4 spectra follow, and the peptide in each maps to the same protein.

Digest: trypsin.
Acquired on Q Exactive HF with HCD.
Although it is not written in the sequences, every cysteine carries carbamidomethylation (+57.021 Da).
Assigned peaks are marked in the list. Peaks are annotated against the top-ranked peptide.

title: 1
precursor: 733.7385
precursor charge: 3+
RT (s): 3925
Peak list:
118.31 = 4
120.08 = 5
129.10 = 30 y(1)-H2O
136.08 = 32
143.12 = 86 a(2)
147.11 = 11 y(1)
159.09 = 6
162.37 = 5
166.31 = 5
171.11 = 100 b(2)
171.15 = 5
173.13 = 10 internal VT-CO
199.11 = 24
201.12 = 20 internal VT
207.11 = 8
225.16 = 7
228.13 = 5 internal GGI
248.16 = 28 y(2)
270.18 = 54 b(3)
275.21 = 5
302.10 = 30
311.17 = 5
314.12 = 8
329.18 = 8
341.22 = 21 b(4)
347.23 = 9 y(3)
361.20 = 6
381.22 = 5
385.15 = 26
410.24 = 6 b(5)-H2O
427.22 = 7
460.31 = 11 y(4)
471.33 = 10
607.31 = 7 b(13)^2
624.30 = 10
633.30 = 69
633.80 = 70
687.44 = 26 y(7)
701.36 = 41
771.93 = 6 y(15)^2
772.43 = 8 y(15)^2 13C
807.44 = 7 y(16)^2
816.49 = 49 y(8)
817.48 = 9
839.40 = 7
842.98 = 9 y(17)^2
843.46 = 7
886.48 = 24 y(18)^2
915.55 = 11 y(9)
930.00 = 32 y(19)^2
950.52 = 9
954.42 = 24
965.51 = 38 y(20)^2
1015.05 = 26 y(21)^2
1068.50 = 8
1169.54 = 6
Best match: AVVASSAAEANKNAVEGGILVTK
Reliability: confident, 99%

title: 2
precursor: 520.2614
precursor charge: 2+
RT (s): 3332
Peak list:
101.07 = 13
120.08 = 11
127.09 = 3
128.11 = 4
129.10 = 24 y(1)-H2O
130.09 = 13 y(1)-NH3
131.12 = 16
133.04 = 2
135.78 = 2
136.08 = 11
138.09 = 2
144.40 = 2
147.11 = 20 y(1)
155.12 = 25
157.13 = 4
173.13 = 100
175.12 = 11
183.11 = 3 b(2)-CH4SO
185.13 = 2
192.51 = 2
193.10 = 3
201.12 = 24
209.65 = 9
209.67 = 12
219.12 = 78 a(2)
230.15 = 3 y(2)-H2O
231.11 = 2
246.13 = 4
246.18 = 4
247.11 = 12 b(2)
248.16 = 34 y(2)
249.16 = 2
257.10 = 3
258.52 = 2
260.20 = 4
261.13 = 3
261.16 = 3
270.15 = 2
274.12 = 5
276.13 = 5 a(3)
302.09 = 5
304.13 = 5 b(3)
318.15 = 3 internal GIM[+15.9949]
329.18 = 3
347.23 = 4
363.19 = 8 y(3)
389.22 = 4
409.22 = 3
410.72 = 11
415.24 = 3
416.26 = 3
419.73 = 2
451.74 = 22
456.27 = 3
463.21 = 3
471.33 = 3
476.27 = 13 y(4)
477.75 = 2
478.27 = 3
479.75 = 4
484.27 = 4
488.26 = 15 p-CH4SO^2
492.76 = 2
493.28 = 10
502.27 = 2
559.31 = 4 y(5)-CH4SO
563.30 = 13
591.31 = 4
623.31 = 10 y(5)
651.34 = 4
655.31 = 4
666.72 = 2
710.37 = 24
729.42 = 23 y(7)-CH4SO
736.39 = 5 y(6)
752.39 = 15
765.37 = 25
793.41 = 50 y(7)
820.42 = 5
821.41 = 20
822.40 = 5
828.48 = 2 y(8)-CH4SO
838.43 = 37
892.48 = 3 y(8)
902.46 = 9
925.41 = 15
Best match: M[+15.9949]VGIM[+15.9949]LDTK
Reliability: confident, 99%

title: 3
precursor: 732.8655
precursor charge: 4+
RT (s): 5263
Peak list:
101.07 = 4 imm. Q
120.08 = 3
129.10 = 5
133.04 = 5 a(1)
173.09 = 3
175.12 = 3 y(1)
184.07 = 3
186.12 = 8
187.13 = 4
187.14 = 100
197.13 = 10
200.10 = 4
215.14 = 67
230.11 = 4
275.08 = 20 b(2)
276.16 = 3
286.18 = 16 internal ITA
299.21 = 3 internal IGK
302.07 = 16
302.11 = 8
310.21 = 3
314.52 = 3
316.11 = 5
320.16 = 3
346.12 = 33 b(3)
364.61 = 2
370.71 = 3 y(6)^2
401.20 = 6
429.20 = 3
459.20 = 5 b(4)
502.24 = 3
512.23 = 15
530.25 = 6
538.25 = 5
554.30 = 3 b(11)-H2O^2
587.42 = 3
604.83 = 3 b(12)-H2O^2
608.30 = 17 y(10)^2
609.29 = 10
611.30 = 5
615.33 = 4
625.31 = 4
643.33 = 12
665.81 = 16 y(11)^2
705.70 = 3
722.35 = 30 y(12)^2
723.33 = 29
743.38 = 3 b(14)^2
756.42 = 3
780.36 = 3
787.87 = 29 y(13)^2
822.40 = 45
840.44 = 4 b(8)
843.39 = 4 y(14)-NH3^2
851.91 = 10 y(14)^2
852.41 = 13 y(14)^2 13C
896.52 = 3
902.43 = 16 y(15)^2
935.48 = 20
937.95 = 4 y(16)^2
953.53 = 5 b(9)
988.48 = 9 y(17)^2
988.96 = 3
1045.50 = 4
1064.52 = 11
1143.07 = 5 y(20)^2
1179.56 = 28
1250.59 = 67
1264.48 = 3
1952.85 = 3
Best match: CNAIGKPVITATQMLDSMQENPRPTR
Reliability: confident, 99%

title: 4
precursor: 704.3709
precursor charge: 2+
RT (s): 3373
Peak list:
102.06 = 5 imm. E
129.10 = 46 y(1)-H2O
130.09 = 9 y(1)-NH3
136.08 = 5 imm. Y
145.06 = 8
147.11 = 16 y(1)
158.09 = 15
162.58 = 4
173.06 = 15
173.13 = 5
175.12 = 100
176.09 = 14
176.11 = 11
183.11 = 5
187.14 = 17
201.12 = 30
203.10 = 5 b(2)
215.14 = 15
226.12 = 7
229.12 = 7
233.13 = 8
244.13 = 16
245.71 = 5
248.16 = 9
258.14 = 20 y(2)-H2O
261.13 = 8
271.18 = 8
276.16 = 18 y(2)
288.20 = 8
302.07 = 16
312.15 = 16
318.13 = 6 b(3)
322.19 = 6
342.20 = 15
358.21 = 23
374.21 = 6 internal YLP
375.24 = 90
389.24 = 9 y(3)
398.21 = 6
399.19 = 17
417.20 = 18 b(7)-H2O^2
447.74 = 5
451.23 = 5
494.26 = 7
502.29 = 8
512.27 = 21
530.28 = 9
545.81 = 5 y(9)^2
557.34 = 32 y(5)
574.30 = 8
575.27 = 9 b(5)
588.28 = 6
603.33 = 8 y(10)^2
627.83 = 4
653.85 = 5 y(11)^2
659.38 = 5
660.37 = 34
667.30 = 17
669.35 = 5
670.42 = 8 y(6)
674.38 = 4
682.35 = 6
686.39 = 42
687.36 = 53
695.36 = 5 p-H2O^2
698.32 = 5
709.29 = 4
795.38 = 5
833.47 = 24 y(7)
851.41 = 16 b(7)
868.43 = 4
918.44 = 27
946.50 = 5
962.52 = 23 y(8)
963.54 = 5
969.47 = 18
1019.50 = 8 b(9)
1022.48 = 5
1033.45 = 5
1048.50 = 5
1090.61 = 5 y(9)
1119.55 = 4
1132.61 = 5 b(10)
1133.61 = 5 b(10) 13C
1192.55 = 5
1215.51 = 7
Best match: TTDKEYLPAIEK
Reliability: confident, 99%

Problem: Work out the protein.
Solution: Pyruvate kinase (BSQ49_06445, A0A3Q8CXL4, Liquorilactobacillus hordei).

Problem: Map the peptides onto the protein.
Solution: MVGIMLDTK (60-68), CNAIGKPVITATQMLDSMQENPRPTR (268-293), AVVASSAAEANKNAVEGGILVTK (492-514), TTDKEYLPAIEK (515-526).

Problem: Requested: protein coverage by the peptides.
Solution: Of 586 residues, they cover 70 (12%).